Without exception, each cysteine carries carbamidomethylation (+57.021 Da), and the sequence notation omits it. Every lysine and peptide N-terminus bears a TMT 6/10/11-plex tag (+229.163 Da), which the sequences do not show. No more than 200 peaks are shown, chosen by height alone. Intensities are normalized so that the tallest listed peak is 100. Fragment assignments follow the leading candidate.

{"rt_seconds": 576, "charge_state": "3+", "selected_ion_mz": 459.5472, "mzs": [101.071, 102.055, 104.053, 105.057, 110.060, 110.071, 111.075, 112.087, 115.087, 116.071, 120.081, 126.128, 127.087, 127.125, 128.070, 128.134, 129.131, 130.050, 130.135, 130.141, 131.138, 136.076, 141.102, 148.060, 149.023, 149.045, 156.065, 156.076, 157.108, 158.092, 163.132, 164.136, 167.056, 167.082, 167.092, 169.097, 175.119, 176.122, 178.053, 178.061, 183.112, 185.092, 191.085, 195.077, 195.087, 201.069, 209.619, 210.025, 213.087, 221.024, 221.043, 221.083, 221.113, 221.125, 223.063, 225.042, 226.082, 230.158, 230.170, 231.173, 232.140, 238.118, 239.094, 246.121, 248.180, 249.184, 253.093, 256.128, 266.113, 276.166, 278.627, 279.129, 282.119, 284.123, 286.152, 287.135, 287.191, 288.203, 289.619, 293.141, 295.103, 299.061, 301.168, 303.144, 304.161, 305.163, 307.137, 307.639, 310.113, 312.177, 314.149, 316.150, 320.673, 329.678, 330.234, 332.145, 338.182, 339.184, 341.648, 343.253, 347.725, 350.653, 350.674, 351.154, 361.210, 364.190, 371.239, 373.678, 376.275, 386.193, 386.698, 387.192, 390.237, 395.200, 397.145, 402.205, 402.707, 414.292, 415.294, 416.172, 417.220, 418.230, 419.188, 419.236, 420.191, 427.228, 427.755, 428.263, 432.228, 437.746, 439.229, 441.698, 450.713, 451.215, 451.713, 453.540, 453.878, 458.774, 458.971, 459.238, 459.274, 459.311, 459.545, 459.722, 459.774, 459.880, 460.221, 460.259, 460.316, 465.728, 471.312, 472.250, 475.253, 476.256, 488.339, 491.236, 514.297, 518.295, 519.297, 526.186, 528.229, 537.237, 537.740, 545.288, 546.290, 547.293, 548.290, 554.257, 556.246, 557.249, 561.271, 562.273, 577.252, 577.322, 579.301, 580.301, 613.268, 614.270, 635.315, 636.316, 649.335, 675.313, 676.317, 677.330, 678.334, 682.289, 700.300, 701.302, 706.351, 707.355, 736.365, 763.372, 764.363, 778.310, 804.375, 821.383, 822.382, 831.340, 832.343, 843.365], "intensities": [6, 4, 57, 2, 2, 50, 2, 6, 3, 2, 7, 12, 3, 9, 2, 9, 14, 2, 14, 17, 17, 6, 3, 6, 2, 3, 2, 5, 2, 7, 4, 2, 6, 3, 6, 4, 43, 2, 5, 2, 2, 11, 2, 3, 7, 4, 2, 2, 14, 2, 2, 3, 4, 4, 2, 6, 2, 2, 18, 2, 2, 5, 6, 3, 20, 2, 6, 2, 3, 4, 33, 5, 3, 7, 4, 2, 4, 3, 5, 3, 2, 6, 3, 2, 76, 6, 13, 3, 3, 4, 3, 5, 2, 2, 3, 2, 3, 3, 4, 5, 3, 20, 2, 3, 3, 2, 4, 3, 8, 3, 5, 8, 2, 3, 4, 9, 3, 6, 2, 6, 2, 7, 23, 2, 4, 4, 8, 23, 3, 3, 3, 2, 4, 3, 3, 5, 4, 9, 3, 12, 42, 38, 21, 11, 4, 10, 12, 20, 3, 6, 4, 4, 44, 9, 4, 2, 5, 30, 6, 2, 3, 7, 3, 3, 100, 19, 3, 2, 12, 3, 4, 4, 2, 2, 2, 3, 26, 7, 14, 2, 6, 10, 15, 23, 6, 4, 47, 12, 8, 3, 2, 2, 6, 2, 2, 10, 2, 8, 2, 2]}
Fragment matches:
- y1 +R, 175.12
- y2 +E, 304.16
- y3 +D, 419.19
- y4 +H, 556.25
- y4^2, 278.63
- y5 +G, 613.27
- y5^2, 307.14
- y6 +S, 700.30
- y6^2, 350.65
- y7 +M, 831.34
- y7^2, 416.17
- b1 +G, 287.19
- b2 +M, 418.23
- b3 +G, 475.25
- b4 +A, 546.29
- b5 +M, 677.33
- b6 +S, 764.36
- b7 +G, 821.38
- b9^2 +HD, 537.24
- y1-H2O, 157.11
- y1-NH3, 158.09
- y2-H2O, 286.15
- y2-NH3, 287.14
- y6-H2O, 682.29
- y6-H2O^2, 341.65
- b9-H2O^2, 528.23
- a2, 390.24
- a4, 518.30
- a5, 649.34
- a6, 736.37
- precursor-H2O^3, 453.54
- precursor^3, 459.55
- int. GH-CO, 167.09
- int. GH, 195.09
- int. HD, 253.09
- int. SGH, 282.12
- int. GHD, 310.11
- int. SGHD, 397.15
- imm(E), 102.06
- imm(M), 104.05
- imm(H), 110.07
- imm(R-NH3), 112.09
- tag ion, 230.17
- reporter ion, 126.13
- reporter ion, 127.13
- reporter ion, 128.13
- reporter ion, 129.13
- reporter ion, 130.14
- reporter ion, 130.14
- reporter ion, 131.14
- imm(M) isotope, 105.06
- imm(H) isotope, 111.08
- y1 isotope, 176.12
- tag ion isotope, 231.17
- y4^2 isotope, 279.13
- y2 isotope, 305.16
- y5^2 isotope, 307.64
- y6^2 isotope, 351.15
- b2 isotope, 419.24
- y3 isotope, 420.19
- precursor-H2O^3 isotope, 453.88
- precursor^3 isotope, 459.88
- b3 isotope, 476.26
- a4 isotope, 519.30
- b9^2 isotope, 537.74
- b4 isotope, 547.29
- y4 isotope, 557.25
- y5 isotope, 614.27
- b5 isotope, 678.33
- y6 isotope, 701.30
- b7 isotope, 822.38
- y7 isotope, 832.34
Leading candidate: GMGAMSGHDER (0.99)
Modified residues: only the fixed ones | Precursor error: +1.6 ppm | Explained intensity: 60% | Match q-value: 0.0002 | Protein: ATP-dependent zinc metalloprotease FtsH (ftsH, A0A6P1ZDY7) | Protein positions: 284-294 | Protein's organism: Oceanidesulfovibrio marinus | Observed mass: 1375.620 Da | Residues whose order the peaks leave open: none

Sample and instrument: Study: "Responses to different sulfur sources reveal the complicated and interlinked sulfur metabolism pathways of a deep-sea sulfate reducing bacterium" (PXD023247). Organism of origin: Oceanidesulfovibrio marinus. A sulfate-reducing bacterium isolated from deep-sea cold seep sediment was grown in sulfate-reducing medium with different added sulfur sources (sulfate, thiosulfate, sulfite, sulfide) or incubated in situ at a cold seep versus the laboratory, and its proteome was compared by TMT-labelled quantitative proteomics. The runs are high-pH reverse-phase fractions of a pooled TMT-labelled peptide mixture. Sample details: run type: fraction series; strain: CS1; material: cells. Proteolysis: trypsin. Which instrument and fragmentation? Q Exactive Plus and HCD.